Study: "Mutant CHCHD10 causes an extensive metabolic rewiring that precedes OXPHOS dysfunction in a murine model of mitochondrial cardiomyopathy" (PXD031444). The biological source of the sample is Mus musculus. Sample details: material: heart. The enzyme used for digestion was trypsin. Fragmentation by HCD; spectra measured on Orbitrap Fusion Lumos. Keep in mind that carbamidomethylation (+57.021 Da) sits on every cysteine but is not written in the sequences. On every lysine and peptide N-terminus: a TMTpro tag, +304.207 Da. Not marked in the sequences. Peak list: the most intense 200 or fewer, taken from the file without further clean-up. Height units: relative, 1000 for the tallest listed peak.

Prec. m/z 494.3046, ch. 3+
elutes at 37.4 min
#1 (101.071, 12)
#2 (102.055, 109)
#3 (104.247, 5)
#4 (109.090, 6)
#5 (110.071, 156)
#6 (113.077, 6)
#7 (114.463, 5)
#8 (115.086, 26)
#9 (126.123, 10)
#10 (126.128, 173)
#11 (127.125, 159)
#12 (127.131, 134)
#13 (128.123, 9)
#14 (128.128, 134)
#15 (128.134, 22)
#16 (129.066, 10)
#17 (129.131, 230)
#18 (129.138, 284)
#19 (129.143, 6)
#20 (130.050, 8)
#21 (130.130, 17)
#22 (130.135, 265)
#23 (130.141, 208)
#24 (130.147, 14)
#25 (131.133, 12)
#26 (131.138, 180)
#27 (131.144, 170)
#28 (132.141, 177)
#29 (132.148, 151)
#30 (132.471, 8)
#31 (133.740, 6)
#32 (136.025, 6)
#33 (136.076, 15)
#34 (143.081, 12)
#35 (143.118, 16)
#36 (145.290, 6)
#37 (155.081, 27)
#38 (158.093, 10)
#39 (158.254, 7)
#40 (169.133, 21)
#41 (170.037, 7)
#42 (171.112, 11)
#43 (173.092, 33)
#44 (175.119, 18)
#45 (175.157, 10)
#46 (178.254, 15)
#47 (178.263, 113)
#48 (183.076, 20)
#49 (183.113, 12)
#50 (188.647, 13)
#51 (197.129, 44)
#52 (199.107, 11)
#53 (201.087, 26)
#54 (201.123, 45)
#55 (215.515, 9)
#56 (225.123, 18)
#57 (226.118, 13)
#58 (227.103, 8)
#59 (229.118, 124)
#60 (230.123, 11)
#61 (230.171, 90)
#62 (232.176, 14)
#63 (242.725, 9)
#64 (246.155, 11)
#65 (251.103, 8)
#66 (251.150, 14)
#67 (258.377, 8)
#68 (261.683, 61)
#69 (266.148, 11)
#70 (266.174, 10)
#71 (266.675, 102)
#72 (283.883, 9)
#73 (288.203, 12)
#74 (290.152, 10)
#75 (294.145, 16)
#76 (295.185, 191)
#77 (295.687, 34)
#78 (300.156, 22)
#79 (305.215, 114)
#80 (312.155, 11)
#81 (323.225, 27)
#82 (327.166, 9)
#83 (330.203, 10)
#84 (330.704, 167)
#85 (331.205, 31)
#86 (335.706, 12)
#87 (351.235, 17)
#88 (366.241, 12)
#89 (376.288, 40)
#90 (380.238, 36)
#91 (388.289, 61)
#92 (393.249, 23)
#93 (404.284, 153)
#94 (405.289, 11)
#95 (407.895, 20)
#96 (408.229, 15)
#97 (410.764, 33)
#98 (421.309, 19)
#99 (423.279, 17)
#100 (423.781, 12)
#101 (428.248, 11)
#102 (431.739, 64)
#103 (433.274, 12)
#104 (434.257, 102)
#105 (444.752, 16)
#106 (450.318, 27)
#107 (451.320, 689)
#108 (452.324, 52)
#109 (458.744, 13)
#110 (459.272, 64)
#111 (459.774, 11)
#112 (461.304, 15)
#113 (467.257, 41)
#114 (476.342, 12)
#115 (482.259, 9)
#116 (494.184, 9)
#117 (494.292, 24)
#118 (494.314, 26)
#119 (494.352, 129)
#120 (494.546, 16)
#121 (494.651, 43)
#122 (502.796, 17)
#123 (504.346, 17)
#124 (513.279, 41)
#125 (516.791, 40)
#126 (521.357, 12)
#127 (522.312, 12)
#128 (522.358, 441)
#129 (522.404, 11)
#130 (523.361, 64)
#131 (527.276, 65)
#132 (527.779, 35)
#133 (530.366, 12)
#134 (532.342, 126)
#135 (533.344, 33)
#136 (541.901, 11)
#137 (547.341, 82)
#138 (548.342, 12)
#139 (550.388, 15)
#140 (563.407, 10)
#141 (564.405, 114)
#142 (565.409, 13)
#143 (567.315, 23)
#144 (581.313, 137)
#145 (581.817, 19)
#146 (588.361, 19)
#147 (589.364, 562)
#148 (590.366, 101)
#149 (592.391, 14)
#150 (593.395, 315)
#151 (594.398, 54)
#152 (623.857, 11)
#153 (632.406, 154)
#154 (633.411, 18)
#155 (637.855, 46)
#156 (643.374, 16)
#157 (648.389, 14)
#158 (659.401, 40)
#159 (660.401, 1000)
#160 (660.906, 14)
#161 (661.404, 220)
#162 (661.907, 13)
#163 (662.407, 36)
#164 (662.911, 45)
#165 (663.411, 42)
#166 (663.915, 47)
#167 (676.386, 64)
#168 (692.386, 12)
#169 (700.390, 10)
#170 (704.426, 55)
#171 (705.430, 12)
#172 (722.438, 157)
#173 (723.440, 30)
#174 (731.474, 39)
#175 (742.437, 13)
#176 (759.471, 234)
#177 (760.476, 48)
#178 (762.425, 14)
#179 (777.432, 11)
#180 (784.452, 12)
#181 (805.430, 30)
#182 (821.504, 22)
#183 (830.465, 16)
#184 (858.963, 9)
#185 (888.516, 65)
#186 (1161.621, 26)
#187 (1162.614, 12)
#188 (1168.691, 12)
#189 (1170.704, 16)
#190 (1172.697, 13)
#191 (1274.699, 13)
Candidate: VQGAVEAAK, 0.99
Modified residues: only the fixed ones | Formula: C53[13C]14H115N13[15N]4O19 | Theoretical neutral mass: 1479.8906 Da | Mass error: +0.9 ppm | Intensity explained: 69% | Cleavages seen: 8 of 8 | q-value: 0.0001 | Protein: Carboxypeptidase Q (Cpq, Q9WVJ3)
Peak identities:
* 451.320 = y1
* 522.358 = y2
* 261.683 = y2++
* 593.395 = y3
* 722.438 = y4
* 821.504 = y5
* 404.284 = b1
* 532.342 = b2
* 589.364 = b3
* 660.401 = b4
* 759.471 = b5
* 888.516 = b6
* 704.426 = y4-H2O
* 643.374 = b4-NH3
* 742.437 = b5-NH3
* 376.288 = a1
* 504.346 = a2
* 632.406 = a4
* 731.474 = a5
* 115.086 = internal AA-CO
* 129.066 = internal GA
* 143.081 = internal AA
* 143.118 = internal AV-CO
* 171.112 = internal AV
* 173.092 = internal EA-CO
* 183.076 = internal EA-H2O
* 201.087 = internal EA
* 201.123 = internal VE-CO
* 229.118 = internal VE
* 300.156 = internal AVE
* 101.071 = imm(Q)
* 102.055 = imm(E)
* 305.215 = cleaved tag
* 126.123 = reporter ion
* 126.128 = reporter ion
* 127.125 = reporter ion
* 127.131 = reporter ion
* 128.123 = reporter ion
* 128.128 = reporter ion
* 128.134 = reporter ion
* 129.131 = reporter ion
* 129.138 = reporter ion
* 129.143 = reporter ion
* 130.130 = reporter ion
* 130.135 = reporter ion
* 130.141 = reporter ion
* 130.147 = reporter ion
* 131.133 = reporter ion
* 131.138 = reporter ion
* 131.144 = reporter ion
* 132.141 = reporter ion
* 132.148 = reporter ion
* 230.123 = internal VE iso1
* 405.289 = b1 iso1
* 452.324 = y1 iso1
* 523.361 = y2 iso1
* 533.344 = b2 iso1
* 590.366 = b3 iso1
* 594.398 = y3 iso1
* 633.411 = a4 iso1
* 661.404 = b4 iso1
* 662.407 = b4 iso2
* 705.430 = y4-H2O iso1
* 723.440 = y4 iso1
* 760.476 = b5 iso1